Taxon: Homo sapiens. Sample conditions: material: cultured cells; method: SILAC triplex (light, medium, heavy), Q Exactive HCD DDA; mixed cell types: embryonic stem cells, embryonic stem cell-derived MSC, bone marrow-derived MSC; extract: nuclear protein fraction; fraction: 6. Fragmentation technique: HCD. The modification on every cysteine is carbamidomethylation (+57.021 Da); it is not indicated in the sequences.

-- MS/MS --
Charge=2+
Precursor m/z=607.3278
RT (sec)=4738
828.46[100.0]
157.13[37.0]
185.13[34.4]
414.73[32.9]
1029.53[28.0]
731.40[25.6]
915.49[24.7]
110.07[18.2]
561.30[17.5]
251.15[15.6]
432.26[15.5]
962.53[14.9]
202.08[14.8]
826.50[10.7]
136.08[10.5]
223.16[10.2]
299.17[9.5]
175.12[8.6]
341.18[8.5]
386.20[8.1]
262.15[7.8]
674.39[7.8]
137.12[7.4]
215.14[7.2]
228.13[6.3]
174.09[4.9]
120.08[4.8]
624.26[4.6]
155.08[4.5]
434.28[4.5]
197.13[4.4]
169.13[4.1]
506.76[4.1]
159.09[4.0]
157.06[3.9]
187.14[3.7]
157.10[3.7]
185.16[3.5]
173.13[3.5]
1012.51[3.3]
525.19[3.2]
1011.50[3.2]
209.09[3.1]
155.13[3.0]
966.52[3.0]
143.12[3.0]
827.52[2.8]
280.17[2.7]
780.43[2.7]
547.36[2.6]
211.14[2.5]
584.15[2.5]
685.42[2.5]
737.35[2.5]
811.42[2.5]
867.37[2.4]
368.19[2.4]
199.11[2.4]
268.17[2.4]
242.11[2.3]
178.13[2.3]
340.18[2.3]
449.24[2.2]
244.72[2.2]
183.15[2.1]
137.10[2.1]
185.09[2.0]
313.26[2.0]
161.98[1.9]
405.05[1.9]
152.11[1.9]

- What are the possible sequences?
  ALNSPGIEGLSR
Assignment confidence: very high, 99%
Other contenders: none in contention

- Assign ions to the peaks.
  828.46,y8
157.13,a2
185.13,b2
414.73,y8(2+)
1029.53,y10
731.40,y7
915.49,y9
561.30,y5
432.26,y4
202.08,int. NS
299.17,b3
175.12,y1
386.20,b4
262.15,y2
674.39,y6
228.13,int. LN
174.09,int. NS-28
155.08,int. PG
506.76,y10-17(2+)
157.10,int. SP-28
1012.51,y10-17
811.42,y8-17
368.19,b4-18
268.17,int. PGI
242.11,int. SPG
449.24,y9-18(2+)
185.09,int. SP

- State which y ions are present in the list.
  y1, y2, y4, y5, y6, y7, y8, y9 and y10.